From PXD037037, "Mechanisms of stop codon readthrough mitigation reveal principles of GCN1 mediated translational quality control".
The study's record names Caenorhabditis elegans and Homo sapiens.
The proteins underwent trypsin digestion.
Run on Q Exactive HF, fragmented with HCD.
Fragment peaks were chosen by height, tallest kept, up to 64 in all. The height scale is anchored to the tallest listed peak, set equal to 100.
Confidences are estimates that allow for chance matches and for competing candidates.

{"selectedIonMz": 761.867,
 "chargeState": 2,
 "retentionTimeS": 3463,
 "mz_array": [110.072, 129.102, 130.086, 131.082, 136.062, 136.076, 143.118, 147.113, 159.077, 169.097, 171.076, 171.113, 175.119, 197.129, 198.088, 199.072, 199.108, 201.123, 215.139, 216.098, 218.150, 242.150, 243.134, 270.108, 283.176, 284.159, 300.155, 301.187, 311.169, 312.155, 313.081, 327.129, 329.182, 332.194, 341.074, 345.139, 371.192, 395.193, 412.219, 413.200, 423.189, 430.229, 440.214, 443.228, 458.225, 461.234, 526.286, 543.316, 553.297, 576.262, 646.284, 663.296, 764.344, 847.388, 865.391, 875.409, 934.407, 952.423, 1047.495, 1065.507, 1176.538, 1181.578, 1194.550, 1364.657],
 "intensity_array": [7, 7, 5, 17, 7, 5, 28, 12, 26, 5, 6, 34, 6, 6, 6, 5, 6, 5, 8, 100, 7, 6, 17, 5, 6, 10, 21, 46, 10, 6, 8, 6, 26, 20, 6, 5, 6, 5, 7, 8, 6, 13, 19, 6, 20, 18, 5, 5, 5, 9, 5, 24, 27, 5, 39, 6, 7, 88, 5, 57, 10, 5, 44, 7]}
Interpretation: SAGLELSTTSDENAK
Reliability: 99%
Mods: none; Calculated mass: 1521.7158 Da; Explained intensity: 84%; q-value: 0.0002; Order not shown by the fragments: S1-A2
Marked peaks: y1-H2O (129.102), y1-NH3 (130.086), a2 (131.082), int GL-CO (143.118), y1 (147.113), b2 (159.077), int GL (171.113), b3-H2O (198.088), y2-NH3 (201.123), int LE-CO (215.139), b3 (216.098), y2 (218.150), int AGL (242.150), int LE (243.134), int GLE (300.155), a4 (301.187), b4-H2O (311.169), b4 (329.182), y3 (332.194), int AGLE (371.192), a5 (430.229), b5-H2O (440.214), y4-H2O (443.228), b5 (458.225), y4 (461.234), b6-H2O (553.297), y5 (576.262), y6 (663.296), y7 (764.344), y8-H2O (847.388), y8 (865.391), y9-H2O (934.407), y9 (952.423), y10-H2O (1047.495), y10 (1065.507), y11-H2O (1176.538), y11 (1194.550), y13 (1364.657)